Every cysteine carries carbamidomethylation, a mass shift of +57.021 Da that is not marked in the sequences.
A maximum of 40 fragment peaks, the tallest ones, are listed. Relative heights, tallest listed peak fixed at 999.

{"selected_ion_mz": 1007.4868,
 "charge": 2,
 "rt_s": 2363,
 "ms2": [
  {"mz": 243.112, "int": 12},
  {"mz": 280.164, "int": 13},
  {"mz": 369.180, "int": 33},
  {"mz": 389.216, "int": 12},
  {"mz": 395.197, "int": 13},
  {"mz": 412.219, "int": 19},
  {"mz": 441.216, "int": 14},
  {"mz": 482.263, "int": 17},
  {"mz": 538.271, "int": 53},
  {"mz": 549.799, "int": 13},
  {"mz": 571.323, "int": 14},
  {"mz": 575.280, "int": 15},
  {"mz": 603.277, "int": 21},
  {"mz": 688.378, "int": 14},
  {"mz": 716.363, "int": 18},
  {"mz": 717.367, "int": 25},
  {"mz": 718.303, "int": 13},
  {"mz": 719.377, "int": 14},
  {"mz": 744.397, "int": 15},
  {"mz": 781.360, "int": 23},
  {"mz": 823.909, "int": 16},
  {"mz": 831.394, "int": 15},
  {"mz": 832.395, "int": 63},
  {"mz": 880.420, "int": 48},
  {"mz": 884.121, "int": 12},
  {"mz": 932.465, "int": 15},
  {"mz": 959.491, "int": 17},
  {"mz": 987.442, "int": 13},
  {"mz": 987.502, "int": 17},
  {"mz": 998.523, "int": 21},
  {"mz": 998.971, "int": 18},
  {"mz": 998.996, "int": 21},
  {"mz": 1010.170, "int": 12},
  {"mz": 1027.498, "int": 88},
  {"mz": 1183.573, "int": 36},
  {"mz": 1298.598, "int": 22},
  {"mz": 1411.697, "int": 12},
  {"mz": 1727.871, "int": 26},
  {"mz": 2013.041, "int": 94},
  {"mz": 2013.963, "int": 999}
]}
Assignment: GPVDAYLDGVFVNEPEHR (confidence 99%)
Mods: none
Calculated mass: 2012.9592 Da
Precursor error: -0.1 ppm
Backbone bonds with an ion: 9 of 17
Source protein: Glycine--tRNA ligase beta subunit (glyS, A0A0H3C804)
Protein's organism: Caulobacter vibrioides
Residues whose order the peaks leave open: G1-D4, A5-Y6, G9-V10, N13-E14, E16-R18
Assigned peaks:
mz,ion
441.22,y3 +EHR
538.27,y4 +P
781.36,y6 +NE
880.42,y7 +V
1027.50,y8 +F
1183.57,y10 +GV
1298.60,y11 +D
1411.70,y12 +L
369.18,b4
603.28,b6 +AY
716.36,b7 +L
831.39,b8 +D
575.28,a6
998.97,p-17^2
2013.96,p

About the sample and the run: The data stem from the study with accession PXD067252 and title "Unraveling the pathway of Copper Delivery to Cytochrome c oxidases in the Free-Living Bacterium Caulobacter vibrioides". Organism of origin: Caulobacter vibrioides NA1000. The sample: strain: NA1000; material: whole cells. Peptides were produced with trypsin as the protease. Tandem mass spectra were obtained on timsTOF Pro.